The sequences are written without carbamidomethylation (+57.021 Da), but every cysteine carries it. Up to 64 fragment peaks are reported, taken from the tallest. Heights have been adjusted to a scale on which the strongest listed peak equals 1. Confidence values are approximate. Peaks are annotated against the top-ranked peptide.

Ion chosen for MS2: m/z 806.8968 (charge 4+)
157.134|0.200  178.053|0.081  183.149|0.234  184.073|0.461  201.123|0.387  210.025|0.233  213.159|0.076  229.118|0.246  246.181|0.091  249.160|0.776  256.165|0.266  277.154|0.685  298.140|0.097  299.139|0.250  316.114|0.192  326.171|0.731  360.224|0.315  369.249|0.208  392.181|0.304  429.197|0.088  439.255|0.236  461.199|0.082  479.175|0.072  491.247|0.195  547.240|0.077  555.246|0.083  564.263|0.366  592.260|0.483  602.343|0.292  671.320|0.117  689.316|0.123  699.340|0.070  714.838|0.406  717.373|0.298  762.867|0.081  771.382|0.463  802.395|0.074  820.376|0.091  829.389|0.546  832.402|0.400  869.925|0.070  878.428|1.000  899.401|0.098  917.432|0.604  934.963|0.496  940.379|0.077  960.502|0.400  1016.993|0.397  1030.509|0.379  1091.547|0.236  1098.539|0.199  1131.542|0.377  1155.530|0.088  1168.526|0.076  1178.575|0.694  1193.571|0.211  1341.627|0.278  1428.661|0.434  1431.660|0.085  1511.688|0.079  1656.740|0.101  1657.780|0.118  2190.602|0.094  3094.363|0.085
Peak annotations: 246.181 = y2 +VK, 360.224 = y3 +N, 602.343 = y5 +LE, 717.373 = y6 +D, 832.402 = y7 +D, 960.502 = y8 +K, 1091.547 = y9 +M, 1178.575 = y10 +S, 1341.627 = y11 +Y, 671.320 = y11^2, 1428.661 = y12 +S, 714.838 = y12^2, 771.382 = y13^2 +L, 878.428 = y15^2 +VD, 934.963 = y16^2 +L, 429.197 = b4, 592.260 = b5 +Y, 689.316 = b6 +P, 802.395 = b7 +I, 917.432 = b8 +D, 1030.509 = b9 +L, 1193.571 = b10 +Y, 762.867 = y13-NH3^2, 820.376 = y14-NH3^2, 869.925 = y15-NH3^2, 1511.688 = y25-H2O^2, 899.401 = b8-H2O, 157.134 = a2, 564.263 = a5, 201.123 = int LS, 213.159 = int LV, 229.118 = int ID, 249.160 = int LY-CO, 277.154 = int LY, 316.114 = int AED, 326.171 = int PID, 392.181 = int DLY, 439.255 = int PIDL, 479.175 = int AEDY, 491.247 = int YLVD, 555.246 = int DLYY
Interpretation: LAEDYPIDLYYLVDLSYSMKDDLENVK
Certainty: very high, 99%
Other contenders: nothing close
Molecular formula: C147H222N30O49S | Theoretical neutral mass: 3223.5523 Da | Intensity explained: 75% | Cleavages seen: 20 of 26 | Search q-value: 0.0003 | Source protein: Integrin beta (ITB1, C0HBK5) | Position in protein: 148-174 | Observed mass: 3223.558 Da | Stretches of unproven order: L1-D4, V13-D14, L23-E24, V26-K27

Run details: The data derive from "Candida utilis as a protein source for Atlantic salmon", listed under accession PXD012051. This one is from Salmo salar. Sample conditions: material: blood plasma. The protease used was trypsin. Spectra from Q Exactive.